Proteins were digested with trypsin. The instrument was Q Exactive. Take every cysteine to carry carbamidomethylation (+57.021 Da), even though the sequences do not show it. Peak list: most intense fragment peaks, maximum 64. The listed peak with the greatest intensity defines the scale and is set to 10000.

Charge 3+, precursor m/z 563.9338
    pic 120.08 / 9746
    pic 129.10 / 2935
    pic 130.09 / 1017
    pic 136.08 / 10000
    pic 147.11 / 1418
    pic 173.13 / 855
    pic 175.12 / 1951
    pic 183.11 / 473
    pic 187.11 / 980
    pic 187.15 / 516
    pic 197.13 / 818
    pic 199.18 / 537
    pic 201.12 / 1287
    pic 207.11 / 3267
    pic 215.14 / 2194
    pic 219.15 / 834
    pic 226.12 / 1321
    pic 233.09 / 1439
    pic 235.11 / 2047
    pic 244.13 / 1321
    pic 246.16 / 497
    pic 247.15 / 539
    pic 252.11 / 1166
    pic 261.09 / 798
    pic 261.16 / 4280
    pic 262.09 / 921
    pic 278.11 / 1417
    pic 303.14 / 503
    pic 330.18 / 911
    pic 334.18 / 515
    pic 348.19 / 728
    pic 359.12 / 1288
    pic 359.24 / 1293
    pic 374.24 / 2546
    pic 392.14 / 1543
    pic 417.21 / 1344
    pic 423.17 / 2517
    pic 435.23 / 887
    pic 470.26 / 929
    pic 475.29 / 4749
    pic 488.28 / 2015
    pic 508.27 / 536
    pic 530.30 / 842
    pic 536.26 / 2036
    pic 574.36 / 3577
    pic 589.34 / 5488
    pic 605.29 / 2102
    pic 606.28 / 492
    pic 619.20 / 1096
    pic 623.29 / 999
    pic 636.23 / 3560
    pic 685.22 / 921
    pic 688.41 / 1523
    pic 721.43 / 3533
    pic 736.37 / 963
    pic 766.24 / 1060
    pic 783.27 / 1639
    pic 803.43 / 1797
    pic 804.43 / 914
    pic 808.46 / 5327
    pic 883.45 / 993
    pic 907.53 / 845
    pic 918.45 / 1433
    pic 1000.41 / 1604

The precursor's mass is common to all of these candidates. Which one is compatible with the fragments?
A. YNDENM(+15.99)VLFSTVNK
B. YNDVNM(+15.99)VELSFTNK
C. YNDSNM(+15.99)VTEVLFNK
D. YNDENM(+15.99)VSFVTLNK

Answer: D
How many b and y ions does each candidate match? 8 for A, 3 for B, 3 for C and 11 for D.

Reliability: 99%
Peak assignments: Imm-F at 120.08, y1-H2O at 129.10, y1-NH3 at 130.09, Imm-Y at 136.08, y1 at 147.11, int(VT-CO) at 173.13, int(VT-H2O) at 183.11, int(VS) at 187.11, int(TL-CO) at 187.15, int(TL-H2O) at 197.13, int(VT) at 201.12, int(SF-CO) at 207.11, int(TL) at 215.14, int(FV-CO) at 219.15, int(SF) at 235.11, y2-NH3 at 244.13, int(FV) at 247.15, b2-NH3 at 261.09, y2 at 261.16, int(NM(+15.99)) at 262.09, b2 at 278.11, int(FVT-H2O) at 330.18, int(VSF) at 334.18, int(FVT) at 348.19, int(NDE) at 359.12, y3 at 374.24, int(SFVT) at 435.23, y4 at 475.29, y5 at 574.36, b5-NH3 at 619.20, b5 at 636.23, y6 at 721.43, b6-NH3 at 766.24, b6 at 783.27, y7 at 808.46, y8 at 907.53